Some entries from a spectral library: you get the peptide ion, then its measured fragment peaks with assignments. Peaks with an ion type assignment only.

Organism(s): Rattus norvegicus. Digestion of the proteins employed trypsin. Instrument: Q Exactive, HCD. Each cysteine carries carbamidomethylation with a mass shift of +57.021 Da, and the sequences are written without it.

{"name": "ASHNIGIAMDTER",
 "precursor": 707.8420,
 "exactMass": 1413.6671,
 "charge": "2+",
 "peakList": {"175.119": [261, "y1"], "225.098": [156, "SH internal"], "252.107": [195, "HN internal"], "278.123": [177, "b3-H2O"], "296.134": [286, "b3"], "405.204": [208, "y3"], "410.178": [496, "b4"], "523.259": [200, "b5"], "580.281": [73, "b6"], "628.807": [87, "y11++"], "722.309": [298, "y6"], "835.387": [79, "y7"], "892.417": [999, "y8"], "1005.508": [367, "y9"], "1102.502": [85, "y10-NH3"], "1119.545": [640, "y10"]}}
Confidence: near certain, 99%